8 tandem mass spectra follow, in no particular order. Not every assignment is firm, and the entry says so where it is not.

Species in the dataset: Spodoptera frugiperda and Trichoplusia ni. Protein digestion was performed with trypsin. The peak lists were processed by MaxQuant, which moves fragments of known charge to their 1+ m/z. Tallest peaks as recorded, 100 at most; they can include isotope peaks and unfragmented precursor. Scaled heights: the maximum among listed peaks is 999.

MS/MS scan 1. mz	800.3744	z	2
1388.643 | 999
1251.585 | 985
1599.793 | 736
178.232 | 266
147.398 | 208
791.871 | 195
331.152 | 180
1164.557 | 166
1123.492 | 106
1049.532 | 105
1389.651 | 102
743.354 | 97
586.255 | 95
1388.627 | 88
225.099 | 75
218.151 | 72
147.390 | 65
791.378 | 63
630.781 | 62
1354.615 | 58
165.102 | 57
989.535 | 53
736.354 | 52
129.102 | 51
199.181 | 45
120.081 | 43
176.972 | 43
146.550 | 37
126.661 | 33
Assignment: NPHSDTYIVFGEAK with a sodium ion in place of a proton (+21.982 Da) (unlocalised) (0.40)
Measured neutral mass: 1598.734 Da
Fragment matches: imm(F) 120.081 | y1-H2O 129.102 | y2 218.151 | internal HS 225.099 | b3-H2O 331.152 | y13^2 743.354 | p-H2O^2 791.378 | p-NH3^2 791.871 | y9 1049.532 | y10 1164.557 | y11 1251.585 | y12 1388.643 | y12 13C 1389.651

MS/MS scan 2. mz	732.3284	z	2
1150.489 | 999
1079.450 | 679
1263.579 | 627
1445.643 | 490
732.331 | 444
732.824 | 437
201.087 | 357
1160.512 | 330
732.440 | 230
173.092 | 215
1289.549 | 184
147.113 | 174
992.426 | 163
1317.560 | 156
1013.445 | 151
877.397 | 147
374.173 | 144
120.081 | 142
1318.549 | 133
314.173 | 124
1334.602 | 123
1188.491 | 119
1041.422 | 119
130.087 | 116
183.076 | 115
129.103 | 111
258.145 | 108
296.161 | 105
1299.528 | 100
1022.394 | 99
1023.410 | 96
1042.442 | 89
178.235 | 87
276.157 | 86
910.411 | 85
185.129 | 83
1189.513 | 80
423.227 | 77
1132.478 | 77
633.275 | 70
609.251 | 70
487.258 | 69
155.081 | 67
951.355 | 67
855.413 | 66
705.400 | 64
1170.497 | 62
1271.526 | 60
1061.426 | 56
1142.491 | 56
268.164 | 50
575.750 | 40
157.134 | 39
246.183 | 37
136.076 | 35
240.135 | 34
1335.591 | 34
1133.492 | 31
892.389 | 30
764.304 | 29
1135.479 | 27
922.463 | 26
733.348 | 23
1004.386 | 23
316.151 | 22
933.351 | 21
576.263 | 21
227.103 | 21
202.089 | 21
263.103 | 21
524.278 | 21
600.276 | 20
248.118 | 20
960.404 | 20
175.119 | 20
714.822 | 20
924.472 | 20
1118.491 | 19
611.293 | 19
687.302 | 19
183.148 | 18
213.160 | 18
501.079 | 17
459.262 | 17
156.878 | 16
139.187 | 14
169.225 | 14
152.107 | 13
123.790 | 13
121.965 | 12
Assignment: EALASDLMGMFEK with a sodium ion in place of a proton (+21.982 Da) (unlocalised) (0.90)
Measured neutral mass: 1462.642 Da
Fragment matches: imm(F) 120.081 | y1-H2O 129.103 | y1-NH3 130.087 | y1 147.113 | internal AL-CO 157.134 | a2 173.092 | b2-H2O 183.076 | internal AL 185.129 | b2 201.087 | b2 13C 202.089 | y2-H2O 258.145 | y2 276.157 | b3-H2O 296.161 | b3 314.173 | y3 423.227 | y10^2 575.750 | b6 609.251 | y5 611.293 | p^2 732.331 | y7 855.413 | b9-H2O 892.389 | b9 910.411 | y8 992.426 | a10 1013.445 | b10-H2O 1023.410 | b10 1041.422 | y9-H2O 1061.426 | y9 1079.450 | y10-H2O 1132.478 | y10 1150.489 | a11 1160.512 | b11-H2O 1170.497 | b11 1188.491 | y11 1263.579 | a12 1289.549 | b12-H2O 1299.528 | b12 1317.560 | y12 1334.602

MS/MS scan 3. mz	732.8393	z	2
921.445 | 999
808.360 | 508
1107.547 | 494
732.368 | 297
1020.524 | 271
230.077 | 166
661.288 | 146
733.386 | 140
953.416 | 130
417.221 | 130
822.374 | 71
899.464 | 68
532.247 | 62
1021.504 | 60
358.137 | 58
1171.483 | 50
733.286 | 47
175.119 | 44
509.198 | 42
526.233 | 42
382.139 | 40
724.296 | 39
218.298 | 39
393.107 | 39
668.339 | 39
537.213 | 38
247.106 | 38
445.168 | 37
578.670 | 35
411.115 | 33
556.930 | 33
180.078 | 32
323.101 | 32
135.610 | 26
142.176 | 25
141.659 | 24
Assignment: N[Deamidated]NQSVIFEDNQR (0.60); or NN[Deamidated]QSVIFEDNQR (0.40)
These differ only in where the modification sits.
Measured neutral mass: 1463.664 Da
Fragment matches, assuming the first: y1 175.119 | b2 230.077 | b3 358.137 | y3 417.221 | b4 445.168 | b5-H2O 526.233 | y4 532.247 | y5 661.288 | y6 808.360 | y7 921.445 | y8 1020.524 | y9 1107.547

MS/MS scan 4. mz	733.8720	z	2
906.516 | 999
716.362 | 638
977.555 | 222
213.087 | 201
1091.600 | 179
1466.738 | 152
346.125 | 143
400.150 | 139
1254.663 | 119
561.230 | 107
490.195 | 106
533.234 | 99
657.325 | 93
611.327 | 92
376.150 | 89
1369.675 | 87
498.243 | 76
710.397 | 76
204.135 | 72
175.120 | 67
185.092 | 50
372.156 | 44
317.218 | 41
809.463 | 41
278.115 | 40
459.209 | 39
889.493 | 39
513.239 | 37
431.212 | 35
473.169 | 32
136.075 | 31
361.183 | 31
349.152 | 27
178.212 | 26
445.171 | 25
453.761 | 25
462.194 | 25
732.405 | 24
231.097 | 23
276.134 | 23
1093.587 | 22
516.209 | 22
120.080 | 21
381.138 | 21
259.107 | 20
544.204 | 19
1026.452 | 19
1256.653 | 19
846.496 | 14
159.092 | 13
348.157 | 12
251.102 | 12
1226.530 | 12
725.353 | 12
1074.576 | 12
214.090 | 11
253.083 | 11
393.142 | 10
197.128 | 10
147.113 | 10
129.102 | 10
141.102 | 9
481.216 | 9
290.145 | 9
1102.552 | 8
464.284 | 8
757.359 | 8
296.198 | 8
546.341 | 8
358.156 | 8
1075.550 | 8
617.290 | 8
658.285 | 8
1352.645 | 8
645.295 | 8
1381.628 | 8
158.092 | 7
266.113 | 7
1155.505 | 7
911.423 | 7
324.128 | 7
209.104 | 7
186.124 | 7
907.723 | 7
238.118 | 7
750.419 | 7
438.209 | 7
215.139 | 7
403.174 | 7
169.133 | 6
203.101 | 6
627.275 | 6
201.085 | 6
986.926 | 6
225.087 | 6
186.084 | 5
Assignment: PDYNAPVVLHADR (0.99)
Monoisotopic mass: 1465.7314 Da
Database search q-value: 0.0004
Measured neutral mass: 1465.729 Da
Order taken from the database: none
Fragment matches: imm(Y) 136.075 | y1-NH3 158.092 | internal PV-CO 169.133 | y1 175.120 | a2 185.092 | internal PV 197.128 | internal HA 209.104 | b2 213.087 | b2 13C 214.090 | internal YN 278.115 | y2 290.145 | internal PVV 296.198 | internal HAD 324.128 | a3 348.157 | internal YNA 349.152 | y3 361.183 | b3 376.150 | internal DYN 393.142 | y8^2 453.761 | b4-NH3 473.169 | y4-NH3 481.216 | b4 490.195 | y4 498.243 | a5 533.234 | b5-NH3 544.204 | internal PVVLH 546.341 | b5 561.230 | y5 611.327 | b6 658.285 | y6 710.397 | p-NH3^2 725.353 | b7 757.359 | y7 809.463 | y8-NH3 889.493 | y8 906.516 | y9 977.555 | y10-NH3 1074.576 | y10 1091.600 | y11 1254.663 | y12 1369.675 | p 1466.738

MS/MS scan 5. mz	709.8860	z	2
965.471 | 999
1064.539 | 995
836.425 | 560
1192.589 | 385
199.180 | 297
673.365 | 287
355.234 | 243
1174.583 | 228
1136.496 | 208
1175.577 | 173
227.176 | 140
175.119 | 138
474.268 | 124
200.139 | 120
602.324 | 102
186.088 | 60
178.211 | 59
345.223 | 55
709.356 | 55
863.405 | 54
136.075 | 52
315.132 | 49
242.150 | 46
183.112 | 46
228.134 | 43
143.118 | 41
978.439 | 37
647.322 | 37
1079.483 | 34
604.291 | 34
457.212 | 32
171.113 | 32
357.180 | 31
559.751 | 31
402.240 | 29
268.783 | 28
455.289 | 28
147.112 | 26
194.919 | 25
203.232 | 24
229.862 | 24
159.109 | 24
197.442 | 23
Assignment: LLQVEYAQEAVR (0.99)
Monoisotopic mass: 1417.7565 Da
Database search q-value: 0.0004
Measured neutral mass: 1417.757 Da
Order taken from the database: A10-V11
Fragment matches: imm(Y) 136.075 | internal AV-CO 143.118 | internal AV 171.113 | y1 175.119 | a2 199.180 | internal QV-CO 200.139 | b2 227.176 | internal QV 228.134 | internal LQ 242.150 | y3 345.223 | b3 355.234 | internal QVE 357.180 | y4 474.268 | y5 602.324 | y6 673.365 | y7 836.425 | y8 965.471 | y9 1064.539 | y10-H2O 1174.583 | y10-H2O 13C 1175.577 | y10 1192.589

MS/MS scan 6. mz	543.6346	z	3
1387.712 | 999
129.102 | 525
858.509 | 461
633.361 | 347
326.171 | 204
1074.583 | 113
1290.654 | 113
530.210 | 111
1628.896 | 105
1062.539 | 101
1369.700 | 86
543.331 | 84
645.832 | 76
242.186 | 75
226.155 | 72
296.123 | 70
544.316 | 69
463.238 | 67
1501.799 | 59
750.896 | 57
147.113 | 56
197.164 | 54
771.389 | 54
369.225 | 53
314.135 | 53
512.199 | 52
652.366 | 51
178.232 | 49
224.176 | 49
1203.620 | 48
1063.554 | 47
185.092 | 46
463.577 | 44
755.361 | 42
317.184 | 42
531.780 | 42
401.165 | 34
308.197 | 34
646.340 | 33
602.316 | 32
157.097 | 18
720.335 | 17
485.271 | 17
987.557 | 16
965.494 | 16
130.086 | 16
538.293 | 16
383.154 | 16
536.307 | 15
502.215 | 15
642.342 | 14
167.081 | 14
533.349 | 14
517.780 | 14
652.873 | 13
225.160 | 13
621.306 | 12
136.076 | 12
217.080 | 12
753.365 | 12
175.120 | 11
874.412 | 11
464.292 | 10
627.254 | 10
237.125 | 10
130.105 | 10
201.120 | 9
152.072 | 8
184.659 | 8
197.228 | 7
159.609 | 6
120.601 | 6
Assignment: not identified
Measured neutral mass: 1627.882 Da

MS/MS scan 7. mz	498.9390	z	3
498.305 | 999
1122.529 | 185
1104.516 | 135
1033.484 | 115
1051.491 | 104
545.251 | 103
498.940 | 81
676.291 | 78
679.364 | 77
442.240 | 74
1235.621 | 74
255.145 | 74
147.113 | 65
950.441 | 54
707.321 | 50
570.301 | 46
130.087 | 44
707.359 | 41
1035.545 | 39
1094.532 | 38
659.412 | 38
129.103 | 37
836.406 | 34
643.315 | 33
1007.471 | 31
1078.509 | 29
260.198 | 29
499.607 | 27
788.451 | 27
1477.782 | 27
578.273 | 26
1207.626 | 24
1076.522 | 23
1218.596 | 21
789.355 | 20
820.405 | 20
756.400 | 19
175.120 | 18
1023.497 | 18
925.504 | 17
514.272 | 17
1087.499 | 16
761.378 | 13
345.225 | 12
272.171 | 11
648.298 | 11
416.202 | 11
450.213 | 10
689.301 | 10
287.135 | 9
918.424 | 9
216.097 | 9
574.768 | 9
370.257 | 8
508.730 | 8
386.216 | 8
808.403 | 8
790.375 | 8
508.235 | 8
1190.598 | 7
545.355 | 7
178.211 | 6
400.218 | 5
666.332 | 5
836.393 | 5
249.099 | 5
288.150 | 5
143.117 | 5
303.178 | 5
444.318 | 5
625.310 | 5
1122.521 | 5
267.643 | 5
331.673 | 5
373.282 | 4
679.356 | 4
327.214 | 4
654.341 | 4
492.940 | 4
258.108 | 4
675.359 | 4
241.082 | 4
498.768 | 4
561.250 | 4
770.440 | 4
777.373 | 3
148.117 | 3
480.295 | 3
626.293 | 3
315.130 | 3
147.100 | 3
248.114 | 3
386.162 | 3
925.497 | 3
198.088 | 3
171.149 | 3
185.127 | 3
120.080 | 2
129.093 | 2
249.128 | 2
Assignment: GLRN[Deamidated]QHENTALLK (0.98)
Monoisotopic mass: 1493.7950 Da
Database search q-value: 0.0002
Measured neutral mass: 1493.795 Da
Order taken from the database: G1-R3
Fragment matches: y1-H2O 129.103 | y1-NH3 130.087 | a2 143.117 | y1 147.113 | y1 13C 148.117 | internal AL 185.127 | internal NT-H2O 198.088 | internal NT 216.097 | y2 260.198 | internal NTA 287.135 | b3 327.214 | y3 373.282 | y7-NH3^2 386.216 | internal NTAL 400.218 | b4 442.240 | y4 444.318 | p-H2O^3 492.940 | p^3 498.940 | b5 570.301 | y11-NH3^2 654.341 | y6 659.412 | b12-NH3^2 666.332 | a6 679.364 | b6 707.359 | y7-H2O 770.440 | y7 788.451 | a7 808.403 | b7 836.406 | y8 925.504 | b8 950.441 | a9 1023.497 | b9-H2O 1033.484 | b9 1051.491 | a10 1094.532 | b10-H2O 1104.516 | b10 1122.529 | a11 1207.626 | b11-NH3 1218.596 | b11 1235.621

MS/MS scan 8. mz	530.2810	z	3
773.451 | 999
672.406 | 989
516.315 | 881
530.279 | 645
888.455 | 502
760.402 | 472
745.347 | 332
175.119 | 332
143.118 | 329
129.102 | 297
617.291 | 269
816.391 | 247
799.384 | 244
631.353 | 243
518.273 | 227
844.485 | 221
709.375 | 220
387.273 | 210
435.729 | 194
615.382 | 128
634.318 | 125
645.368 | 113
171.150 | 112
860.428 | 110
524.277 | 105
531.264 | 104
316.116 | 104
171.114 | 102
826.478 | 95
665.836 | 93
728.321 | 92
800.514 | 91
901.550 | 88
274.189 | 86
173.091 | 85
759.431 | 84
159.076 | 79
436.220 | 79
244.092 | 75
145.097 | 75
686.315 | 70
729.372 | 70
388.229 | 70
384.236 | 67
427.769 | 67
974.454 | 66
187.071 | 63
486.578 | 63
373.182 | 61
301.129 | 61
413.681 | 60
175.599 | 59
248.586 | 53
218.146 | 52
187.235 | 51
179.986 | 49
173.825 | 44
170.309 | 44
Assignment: KTANSDQATGVEIVR (0.99)
Monoisotopic mass: 1587.8216 Da
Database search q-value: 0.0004
Measured neutral mass: 1587.821 Da
Order taken from the database: K1-D6
Fragment matches: internal TA-CO 145.097 | internal TG 159.076 | internal TA 173.091 | y1 175.119 | internal DQ 244.092 | y2 274.189 | b7^2 373.182 | y3 387.273 | y4 516.315 | p-H2O^3 524.277 | p^3 530.279 | y5 615.382 | b6 617.291 | y6 672.406 | b7-NH3 728.321 | b7 745.347 | y7 773.451 | b8 816.391 | y8-H2O 826.478 | y8 844.485 | b10 974.454